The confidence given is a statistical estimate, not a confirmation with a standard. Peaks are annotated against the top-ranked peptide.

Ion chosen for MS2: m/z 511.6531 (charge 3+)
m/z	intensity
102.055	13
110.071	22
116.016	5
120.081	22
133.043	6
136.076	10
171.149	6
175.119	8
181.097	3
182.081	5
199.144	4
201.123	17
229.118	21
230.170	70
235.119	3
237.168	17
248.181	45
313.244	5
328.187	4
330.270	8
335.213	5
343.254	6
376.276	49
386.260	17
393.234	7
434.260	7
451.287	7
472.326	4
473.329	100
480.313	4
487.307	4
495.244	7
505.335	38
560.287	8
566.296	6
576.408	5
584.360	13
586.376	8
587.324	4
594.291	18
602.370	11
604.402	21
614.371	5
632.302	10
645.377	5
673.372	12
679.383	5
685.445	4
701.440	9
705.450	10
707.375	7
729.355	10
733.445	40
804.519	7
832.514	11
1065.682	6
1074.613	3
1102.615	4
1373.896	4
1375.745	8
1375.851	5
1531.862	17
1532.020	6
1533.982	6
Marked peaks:
* 102.055 = immonium E
* 120.081 = immonium F
* 171.149 = internal-VV-CO
* 199.144 = internal-VV
* 201.123 = internal-VE-CO
* 229.118 = internal-VE
* 230.170 = tag ion
* 237.168 = y2^2+
* 328.187 = internal-VEV
* 376.276 = y1
* 473.329 = y2
* 505.335 = b2
* 576.408 = a3
* 584.360 = y3-H2O
* 586.376 = internal-K[+229.1629]VE
* 602.370 = y3
* 604.402 = b3
* 685.445 = internal-K[+229.1629]VEV
* 701.440 = y4
* 705.450 = a4
* 733.445 = b4
* 804.519 = a5
* 832.514 = b5
Best match: FK[+229.1629]VEVVEPK[+229.1629] - almost certain
PTMs: a TMT 6/10/11-plex tag on K2 and a TMT 6/10/11-plex tag on K9; Formula: C67[13C]8H123N13[15N]2O18; Theoretical neutral mass: 1531.9380 Da; Explained intensity: 60%; Protein's organism: Homo sapiens; Precursor neutral mass: 1531.937 Da; Residues the ladder does not order: F1-K2

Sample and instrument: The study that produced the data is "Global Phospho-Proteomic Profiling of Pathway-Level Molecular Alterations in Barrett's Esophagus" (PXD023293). The sample originates from Homo sapiens. Recorded for this sample: material: esophageal biopsy; multiplexed: Barrett's esophagus, paired adjacent normal and non-Barrett's control biopsies. The proteins were cleaved with trypsin. Mass spectrometer: Q Exactive HF-X. The peak lists were processed by MaxQuant, which moves fragments of known charge to their 1+ m/z.